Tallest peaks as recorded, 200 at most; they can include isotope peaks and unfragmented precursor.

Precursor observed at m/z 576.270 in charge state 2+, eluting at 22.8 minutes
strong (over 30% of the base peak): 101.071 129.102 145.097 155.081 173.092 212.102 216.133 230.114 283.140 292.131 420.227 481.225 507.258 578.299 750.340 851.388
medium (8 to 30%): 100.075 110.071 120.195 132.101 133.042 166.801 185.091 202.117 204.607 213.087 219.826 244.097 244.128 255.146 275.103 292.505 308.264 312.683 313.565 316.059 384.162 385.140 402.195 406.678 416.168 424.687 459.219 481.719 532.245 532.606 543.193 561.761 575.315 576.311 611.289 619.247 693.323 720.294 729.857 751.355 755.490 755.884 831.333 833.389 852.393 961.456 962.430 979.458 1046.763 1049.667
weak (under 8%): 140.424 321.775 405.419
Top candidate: ATQTGDASKC(+57.02)L [99%]
Mods: carbamidomethylation on C10
Chemical formula: C45H78N14O19S
Calculated monoisotopic mass: 1150.5288 Da
Matched intensity: 61%
Species: Homo sapiens
Measured neutral mass: 1150.525 Da
Peak identities: 851.39 is y8 | 292.13 is y2 | 750.34 is y7 | 145.10 is a2 | 101.07 is imm Q | 283.14 is b3-18 | 578.30 is y5 | 216.13 is SK internal | 173.09 is b2 | 230.11 is TQ internal | 155.08 is b2-18 | 507.26 is y4 | 481.23 is y9-18^2 | 212.10 is TQ-18 internal | 420.23 is y3 | 852.39 is y8 13C | 133.04 is imm C(cam) | 459.22 is b5 | 481.72 is y9-17^2 | 402.20 is b4 | 693.32 is y6 | 962.43 is y9-17 | 132.10 is y1 | 979.46 is y9 | 833.39 is y8-18 | 202.12 is TQ-28 internal | 532.25 is y10-17^2

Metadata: The material is from Homo sapiens. Fragmented by HCD.